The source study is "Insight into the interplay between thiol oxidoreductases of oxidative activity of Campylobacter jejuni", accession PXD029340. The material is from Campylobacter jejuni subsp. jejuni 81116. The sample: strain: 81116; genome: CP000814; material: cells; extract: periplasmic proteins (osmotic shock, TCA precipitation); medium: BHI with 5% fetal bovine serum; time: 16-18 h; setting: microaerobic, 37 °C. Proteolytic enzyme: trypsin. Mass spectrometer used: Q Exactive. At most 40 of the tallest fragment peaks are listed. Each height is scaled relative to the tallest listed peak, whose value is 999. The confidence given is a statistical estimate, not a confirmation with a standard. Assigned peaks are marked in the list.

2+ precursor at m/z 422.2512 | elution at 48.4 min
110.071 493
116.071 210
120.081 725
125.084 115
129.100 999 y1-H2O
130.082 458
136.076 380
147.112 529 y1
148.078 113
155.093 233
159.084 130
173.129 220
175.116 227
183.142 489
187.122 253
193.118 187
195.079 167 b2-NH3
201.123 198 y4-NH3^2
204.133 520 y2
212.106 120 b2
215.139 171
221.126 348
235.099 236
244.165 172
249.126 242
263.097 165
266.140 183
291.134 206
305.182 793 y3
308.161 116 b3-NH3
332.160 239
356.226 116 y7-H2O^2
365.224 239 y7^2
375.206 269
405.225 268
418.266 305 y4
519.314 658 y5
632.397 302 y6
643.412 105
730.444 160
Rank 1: NPLTLTGK (0.99)
Intensity explained: 42%
Cleavages seen: 7 of 7
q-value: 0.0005
Measured neutral mass: 842.488 Da